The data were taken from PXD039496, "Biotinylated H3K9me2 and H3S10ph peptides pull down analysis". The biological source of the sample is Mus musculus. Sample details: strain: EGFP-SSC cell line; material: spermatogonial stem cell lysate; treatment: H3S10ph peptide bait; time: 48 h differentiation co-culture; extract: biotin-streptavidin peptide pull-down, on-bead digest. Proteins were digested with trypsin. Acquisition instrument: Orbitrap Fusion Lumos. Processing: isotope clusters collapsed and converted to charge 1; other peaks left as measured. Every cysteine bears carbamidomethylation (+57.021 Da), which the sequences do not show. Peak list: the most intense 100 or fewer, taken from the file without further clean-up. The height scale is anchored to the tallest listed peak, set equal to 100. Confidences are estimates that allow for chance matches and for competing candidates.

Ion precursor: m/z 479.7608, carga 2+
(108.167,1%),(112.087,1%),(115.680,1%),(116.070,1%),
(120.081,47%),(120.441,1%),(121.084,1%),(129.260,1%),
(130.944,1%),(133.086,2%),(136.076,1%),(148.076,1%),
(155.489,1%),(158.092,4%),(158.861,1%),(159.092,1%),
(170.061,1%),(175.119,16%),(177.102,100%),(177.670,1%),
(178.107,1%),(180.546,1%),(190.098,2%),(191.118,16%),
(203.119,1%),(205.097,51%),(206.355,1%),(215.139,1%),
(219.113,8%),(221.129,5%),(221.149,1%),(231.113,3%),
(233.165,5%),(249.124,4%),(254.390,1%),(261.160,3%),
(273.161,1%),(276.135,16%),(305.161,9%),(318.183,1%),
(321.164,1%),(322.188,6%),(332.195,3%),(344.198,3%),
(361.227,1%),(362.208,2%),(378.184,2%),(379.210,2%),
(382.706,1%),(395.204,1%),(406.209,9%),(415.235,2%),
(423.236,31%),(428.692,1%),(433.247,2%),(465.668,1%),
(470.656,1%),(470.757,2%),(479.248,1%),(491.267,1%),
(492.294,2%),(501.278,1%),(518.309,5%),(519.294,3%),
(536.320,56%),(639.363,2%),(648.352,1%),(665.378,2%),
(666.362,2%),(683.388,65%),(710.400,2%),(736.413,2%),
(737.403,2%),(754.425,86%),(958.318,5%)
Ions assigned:
112.087 → imm(R-NH3)
120.081 → imm(F)
121.084 → imm(F) isotope
158.092 → y1-NH3
175.119 → y1
177.102 → a2
178.107 → a2 isotope
191.118 → internal FA-CO
205.097 → b2
215.139 → internal LT
219.113 → internal FA
221.129 → internal TF-CO
231.113 → internal TF-H2O
233.165 → internal FL-CO
249.124 → internal TF
261.160 → internal FL
276.135 → b3
305.161 → y2-NH3
322.188 → y2
332.195 → internal AFL
344.198 → internal FLT-H2O
362.208 → internal FLT
406.209 → y3-NH3
423.236 → y3
433.247 → internal AFLT
470.757 → p-H2O++
518.309 → y4-H2O
519.294 → y4-NH3
536.320 → y4
665.378 → y5-H2O
666.362 → y5-NH3
683.388 → y5
736.413 → y6-H2O
737.403 → y6-NH3
754.425 → y6
Possible peptides:
1. GFAFLTFR (confidence 99%)
Formula: C48H67N11O10
Calculated mass: 957.5072 Da
Observed mass: 957.507 Da
Order taken from the database: G1-F2